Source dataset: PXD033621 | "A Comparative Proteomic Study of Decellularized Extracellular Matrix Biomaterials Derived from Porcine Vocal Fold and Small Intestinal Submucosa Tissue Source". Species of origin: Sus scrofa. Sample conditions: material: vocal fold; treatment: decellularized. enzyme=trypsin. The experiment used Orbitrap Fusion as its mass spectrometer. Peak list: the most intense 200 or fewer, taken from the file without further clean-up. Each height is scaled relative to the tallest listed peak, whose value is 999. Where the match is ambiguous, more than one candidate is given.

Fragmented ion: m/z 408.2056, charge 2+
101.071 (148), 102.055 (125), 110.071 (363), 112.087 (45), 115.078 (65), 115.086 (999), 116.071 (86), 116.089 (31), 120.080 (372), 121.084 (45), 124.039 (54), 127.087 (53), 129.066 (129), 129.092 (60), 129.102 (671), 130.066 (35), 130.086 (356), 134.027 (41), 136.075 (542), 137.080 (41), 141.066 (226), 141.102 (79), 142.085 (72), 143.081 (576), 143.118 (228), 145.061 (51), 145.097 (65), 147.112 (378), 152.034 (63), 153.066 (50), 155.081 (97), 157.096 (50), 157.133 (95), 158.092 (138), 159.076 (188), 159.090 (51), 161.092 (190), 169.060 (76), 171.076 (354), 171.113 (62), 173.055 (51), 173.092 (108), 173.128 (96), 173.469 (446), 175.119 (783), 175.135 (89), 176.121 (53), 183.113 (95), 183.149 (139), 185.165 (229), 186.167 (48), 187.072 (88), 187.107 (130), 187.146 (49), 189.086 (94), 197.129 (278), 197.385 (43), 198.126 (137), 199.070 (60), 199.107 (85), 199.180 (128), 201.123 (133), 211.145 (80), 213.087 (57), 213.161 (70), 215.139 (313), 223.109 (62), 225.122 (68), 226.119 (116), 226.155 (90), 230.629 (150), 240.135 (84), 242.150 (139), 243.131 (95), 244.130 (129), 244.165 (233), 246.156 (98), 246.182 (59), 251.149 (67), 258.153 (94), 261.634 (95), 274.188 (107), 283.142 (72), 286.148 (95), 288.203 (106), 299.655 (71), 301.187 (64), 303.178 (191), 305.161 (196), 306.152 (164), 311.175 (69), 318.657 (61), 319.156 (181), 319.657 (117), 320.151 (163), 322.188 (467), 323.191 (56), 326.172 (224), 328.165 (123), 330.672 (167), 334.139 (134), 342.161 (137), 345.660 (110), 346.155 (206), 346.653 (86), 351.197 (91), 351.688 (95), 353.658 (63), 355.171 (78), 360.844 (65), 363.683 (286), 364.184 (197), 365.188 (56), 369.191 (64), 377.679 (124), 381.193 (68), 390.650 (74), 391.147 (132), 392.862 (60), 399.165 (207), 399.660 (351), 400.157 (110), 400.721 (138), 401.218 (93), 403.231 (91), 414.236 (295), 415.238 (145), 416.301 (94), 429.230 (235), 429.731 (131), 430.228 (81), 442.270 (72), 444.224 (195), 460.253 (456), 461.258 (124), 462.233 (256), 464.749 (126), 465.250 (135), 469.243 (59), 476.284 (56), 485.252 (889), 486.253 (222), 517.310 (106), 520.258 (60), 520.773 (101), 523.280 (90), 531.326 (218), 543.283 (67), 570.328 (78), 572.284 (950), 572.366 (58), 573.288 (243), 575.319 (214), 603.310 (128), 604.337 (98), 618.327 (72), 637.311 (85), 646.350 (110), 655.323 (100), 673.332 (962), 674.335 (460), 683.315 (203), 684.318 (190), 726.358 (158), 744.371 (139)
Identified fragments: 175.119 [y(1)]; 322.188 [y(2)]; 485.252 [y(3)]; 572.284 [y(4)]; 673.332 [y(5)]; 744.371 [y(6)]; 143.081 [b(2)]; 244.130 [b(3)]; 158.092 [y(1)-NH3]; 305.161 [y(2)-NH3]; 655.323 [y(5)-H2O]; 328.165 [y(5)-H2O++]; 726.358 [y(6)-H2O]; 363.683 [y(6)-H2O++]; 226.119 [b(3)-H2O]; 115.086 [a(2)]; 112.087 [immonium R-NH3]; 120.080 [immonium F]; 136.075 [immonium Y]; 116.089 [a(2) iso1]; 121.084 [immonium F iso1]; 137.080 [immonium Y iso1]; 176.121 [y(1) iso1]; 323.191 [y(2) iso1]; 364.184 [y(6)-H2O++ iso1]; 486.253 [y(3) iso1]; 573.288 [y(4) iso1]; 674.335 [y(5) iso1]
Candidate: AATSYFR, probability 99%
Modified residues: none
Precursor mass error: -0.9 ppm
Protein: Transmembrane protein 254 (TMEM254, A0A8D1C2F6)
Protein positions: 11-17
Organism: Sus scrofa
Measured neutral mass: 814.397 Da
Order taken from the database: none